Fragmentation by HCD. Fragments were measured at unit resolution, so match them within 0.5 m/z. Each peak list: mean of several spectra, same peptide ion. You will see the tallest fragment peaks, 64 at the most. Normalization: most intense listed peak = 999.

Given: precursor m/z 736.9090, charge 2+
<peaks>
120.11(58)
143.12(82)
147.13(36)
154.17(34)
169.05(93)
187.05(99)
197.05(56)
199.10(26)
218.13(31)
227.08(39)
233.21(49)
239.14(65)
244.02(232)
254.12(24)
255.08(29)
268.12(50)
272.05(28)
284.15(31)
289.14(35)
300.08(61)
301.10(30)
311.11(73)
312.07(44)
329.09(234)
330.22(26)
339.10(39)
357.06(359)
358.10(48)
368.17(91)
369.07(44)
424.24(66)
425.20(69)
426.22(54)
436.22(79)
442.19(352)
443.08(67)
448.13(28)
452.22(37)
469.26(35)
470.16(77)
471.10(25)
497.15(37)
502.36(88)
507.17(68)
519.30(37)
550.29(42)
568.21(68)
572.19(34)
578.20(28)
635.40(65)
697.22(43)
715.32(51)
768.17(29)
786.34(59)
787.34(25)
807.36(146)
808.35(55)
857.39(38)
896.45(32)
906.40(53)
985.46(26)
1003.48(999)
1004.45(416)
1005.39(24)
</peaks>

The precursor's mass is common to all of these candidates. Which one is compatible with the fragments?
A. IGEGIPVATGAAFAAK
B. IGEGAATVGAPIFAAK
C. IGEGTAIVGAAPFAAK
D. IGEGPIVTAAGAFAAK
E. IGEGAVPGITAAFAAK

Result: A, IGEGIPVATGAAFAAK. Compare the matched b and y ions: 15 for A, 6 for B, 6 for C, 10 for D and 9 for E.

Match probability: 99%
Identified fragments:
y1 +K 147.13
y2 +A 218.13
y3 +A 289.14
y4 +F 436.22
y5 +A 507.17
y6 +A 578.20
y7 +G 635.40
y9 +AT 807.36
y10 +V 906.40
y11 +P 1003.48
y11++ 502.36
b3 +IGE 300.08
b4 +G 357.06
b5 +I 470.16
y11-H2O 985.46
b4-H2O 339.10
b5-H2O 452.22
a2 143.12
a4 329.09
a5 442.19
F immonium 120.11
b4 13C 358.10
b5 13C 471.10
y9 13C 808.35
y11 13C 1004.45